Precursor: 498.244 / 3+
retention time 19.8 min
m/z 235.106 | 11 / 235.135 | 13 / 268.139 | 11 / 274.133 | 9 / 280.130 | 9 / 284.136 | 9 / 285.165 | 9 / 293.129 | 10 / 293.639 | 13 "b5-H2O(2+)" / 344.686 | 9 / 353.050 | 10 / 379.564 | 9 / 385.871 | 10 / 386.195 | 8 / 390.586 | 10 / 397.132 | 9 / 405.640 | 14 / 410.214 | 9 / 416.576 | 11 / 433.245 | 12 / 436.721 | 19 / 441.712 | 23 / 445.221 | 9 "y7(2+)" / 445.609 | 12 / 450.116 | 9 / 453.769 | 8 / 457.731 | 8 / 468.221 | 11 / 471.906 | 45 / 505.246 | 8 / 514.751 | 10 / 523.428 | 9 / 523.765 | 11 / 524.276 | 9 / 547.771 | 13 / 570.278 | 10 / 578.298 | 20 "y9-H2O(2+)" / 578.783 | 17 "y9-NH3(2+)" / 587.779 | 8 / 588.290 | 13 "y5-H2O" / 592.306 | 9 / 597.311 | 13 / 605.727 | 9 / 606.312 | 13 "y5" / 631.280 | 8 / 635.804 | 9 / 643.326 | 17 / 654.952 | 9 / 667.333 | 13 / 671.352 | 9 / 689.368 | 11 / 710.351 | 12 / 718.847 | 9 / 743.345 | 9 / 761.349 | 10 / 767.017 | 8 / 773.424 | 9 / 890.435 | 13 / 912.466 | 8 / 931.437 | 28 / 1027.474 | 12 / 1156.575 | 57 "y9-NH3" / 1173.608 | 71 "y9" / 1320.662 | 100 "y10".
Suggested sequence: GDFQRPWTDKDK, probability 0.30
Precursor neutral mass: 1491.710 Da

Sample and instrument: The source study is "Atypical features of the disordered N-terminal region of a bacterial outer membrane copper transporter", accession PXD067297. Sample from Caulobacter vibrioides NA1000. The protease here was trypsin. Instrument: timsTOF Pro.